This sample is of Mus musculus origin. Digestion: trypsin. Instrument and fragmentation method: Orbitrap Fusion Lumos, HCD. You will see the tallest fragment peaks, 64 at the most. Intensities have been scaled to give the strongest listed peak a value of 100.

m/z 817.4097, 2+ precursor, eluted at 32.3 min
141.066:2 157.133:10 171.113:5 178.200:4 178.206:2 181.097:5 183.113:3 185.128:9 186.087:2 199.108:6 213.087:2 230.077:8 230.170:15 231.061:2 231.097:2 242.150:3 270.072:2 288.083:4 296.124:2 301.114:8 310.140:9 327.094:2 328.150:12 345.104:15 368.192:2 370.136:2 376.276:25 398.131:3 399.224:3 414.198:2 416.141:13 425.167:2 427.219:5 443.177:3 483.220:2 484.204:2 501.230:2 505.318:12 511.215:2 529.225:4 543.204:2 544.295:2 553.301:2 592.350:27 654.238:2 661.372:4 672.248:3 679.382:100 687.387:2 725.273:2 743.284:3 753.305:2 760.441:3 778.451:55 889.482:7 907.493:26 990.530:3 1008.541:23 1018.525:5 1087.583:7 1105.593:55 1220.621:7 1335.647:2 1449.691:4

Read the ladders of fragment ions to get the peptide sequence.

Taking the precursor at m/z 817.4097 with its charge of 2+, we get a neutral mass of 1632.805 Da.

y series, reading in from the C-terminus, initial value water plus a proton (19.018):
y1 376.276: +357.258 = K(+229.16)
y2 505.318: +129.042 = E
y3 592.350: +87.032 = S
y4 679.382: +87.032 = S
y5 778.451: +99.069 = V
y6 907.493: +129.042 = E
y7 1008.541: +101.048 = T
y8 1105.593: +97.052 = P
y9 1220.621: +115.028 = D
y10 1335.647: +115.026 = D
y? 1449.691: +114.044 = a gap consistent with N, or G + G
The last y ion falls 184.12 short of MH+, which corresponds to maybe A + L/I; order not shown

b ions in order from the N-terminus, measured from a proton (1.007):
b2 185.128: +184.121 = maybe A + L/I; order not shown
b3 242.150: +57.022 = G
b5 414.198: +172.048 = maybe D + G; order not shown
b6 529.225: +115.027 = D

b 242.150 plus y 1335.647 differs from the neutral mass plus two protons by 57.02 = G

Reading, N- to C-terminus: <gap 184.121>GGDDPTEVSSEK(tmt) (unresolved stretches are given as masses).

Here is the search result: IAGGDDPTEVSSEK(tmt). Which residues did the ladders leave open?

- IA: calculated 184.121, observed 184.121
Total: 1632.805 Da calculated, 1632.805 Da from the precursor.

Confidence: 0.99
Fragment annotation:
157.133,a2
171.113,int(PT-CO)
181.097,int(PT-H2O)
185.128,b2
186.087,int(AGG)
199.108,int(PT)
213.087,int(DP)
230.077,int(GGD)
230.170,tag ion
231.061,int(DD)
231.097,int(TE)
242.150,b3
288.083,int(GDD)
301.114,int(AGGD)
310.140,int(PTE-H2O)
328.150,int(PTE)
345.104,int(GGDD)
376.276,y1
414.198,b5
427.219,int(PTEV)
443.177,int(DPTE)
501.230,a6
505.318,y2
511.215,b6-H2O
529.225,b6
544.295,y8-H2O(2+)
553.301,y8(2+)
592.350,y3
661.372,y4-H2O
679.382,y4
760.441,y5-H2O
778.451,y5
889.482,y6-H2O
907.493,y6
990.530,y7-H2O
1008.541,y7
1087.583,y8-H2O
1105.593,y8
1220.621,y9
1335.647,y10
1449.691,y12